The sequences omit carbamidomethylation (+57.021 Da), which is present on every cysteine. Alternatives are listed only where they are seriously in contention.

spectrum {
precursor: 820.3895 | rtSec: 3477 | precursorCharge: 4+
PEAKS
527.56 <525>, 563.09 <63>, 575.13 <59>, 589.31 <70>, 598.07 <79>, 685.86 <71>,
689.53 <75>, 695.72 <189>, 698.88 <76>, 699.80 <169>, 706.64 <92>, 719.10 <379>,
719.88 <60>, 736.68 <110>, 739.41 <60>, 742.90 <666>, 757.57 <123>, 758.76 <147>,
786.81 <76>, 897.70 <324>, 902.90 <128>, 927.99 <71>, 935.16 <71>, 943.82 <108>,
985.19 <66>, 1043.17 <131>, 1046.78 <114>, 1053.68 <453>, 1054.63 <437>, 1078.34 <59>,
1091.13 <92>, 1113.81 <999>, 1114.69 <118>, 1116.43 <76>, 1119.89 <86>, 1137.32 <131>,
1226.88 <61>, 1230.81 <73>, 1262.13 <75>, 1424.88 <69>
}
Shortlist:
- AGETPSEEKKGEGAPDAATEQAAPQAPAPSEEK: 60%
Observed mass: 3277.529 Da
Peaks accounted for:
m/z 589.31: y5
m/z 757.57: y7
m/z 1053.68: y10
m/z 527.56: y10++
m/z 563.09: y11++
m/z 695.72: b21+++
m/z 1078.34: b22++
m/z 719.10: b22+++
m/z 1113.81: b23++
m/z 742.90: b23+++
m/z 897.70: b28+++
m/z 739.41: y7-H2O
m/z 1230.81: y25-H2O++

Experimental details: Material from Bos taurus was analysed. Sample details: material: brain cortex; health: healthy; treatment: adult (7-12 years). For digestion, trypsin was used. Run on LTQ Orbitrap, fragmented with CID. Fragment masses are of low resolution, good to about 0.5 m/z.